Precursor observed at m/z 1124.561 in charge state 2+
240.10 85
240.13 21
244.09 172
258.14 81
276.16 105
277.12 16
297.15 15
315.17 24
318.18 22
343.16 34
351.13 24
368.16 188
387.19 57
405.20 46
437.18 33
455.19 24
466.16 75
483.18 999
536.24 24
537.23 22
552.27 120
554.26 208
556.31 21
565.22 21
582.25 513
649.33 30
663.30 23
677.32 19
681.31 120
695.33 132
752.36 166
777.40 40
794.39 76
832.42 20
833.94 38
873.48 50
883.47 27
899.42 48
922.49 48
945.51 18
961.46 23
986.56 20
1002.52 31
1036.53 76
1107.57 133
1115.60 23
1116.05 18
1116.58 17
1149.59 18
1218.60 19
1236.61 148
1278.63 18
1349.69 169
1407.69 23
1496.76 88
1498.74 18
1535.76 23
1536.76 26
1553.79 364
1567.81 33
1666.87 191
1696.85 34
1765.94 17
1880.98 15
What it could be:
#1 (pyro)-QQQDVLGFLEANKIEFEEK (prob. 99%)
Chemical formula: C101H154N24O34
Bonds covered: 16 of 18
From protein: SH3 domain-binding glutamic acid-rich-like protein 1 (SH3BGRL, A0A674H4A9)
Species: Taeniopygia guttata
Residues the ladder does not order: Q1-Q2, E18-K19
Identified fragments: {"y2": 276.16, "y3": 405.20, "y4": 552.27, "y5": 681.31, "y6": 794.39, "y7": 922.49, "y8": 1036.53, "y9": 1107.57, "y10": 1236.61, "y11": 1349.69, "y12": 1496.76, "y13": 1553.79, "y13^2": 777.40, "y14": 1666.87, "y14^2": 833.94, "y15": 1765.94, "y15^2": 883.47, "y16": 1880.98, "b2": 240.10, "b3": 368.16, "b4": 483.18, "b5": 582.25, "b6": 695.33, "b7": 752.36, "b8": 899.42, "b14": 1567.81, "b15": 1696.85, "y2-H2O": 258.14, "y3-H2O": 387.19, "y5-H2O": 663.30, "y10-H2O": 1218.60, "y13-NH3": 1536.76, "b3-NH3": 351.13, "b4-NH3": 466.16, "b5-NH3": 565.22, "b6-H2O": 677.32, "a4": 455.19, "a5": 554.26, "p-NH3^2": 1116.05, "int. QD": 244.09, "int. EF": 277.12, "int. LGF": 318.18, "int. QDV": 343.16}

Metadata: The sample was sourced from Taeniopygia guttata. Gonads dounced in RIPA buffer, 150 µg protein run on NuPAGE gel, 4 molecular-weight fractions per sample, in-gel trypsin digestion, StageTip desalting; EASY-nLC 1200 C18 215-min gradient, Q Exactive HF Top20 DDA, MaxQuant LFQ. Recorded for this sample: run type: fraction series; extract: RIPA buffer protein extract, SDS-PAGE in-gel tryptic digest. The peptides result from digestion with trypsin. Ion dissociation was performed by HCD.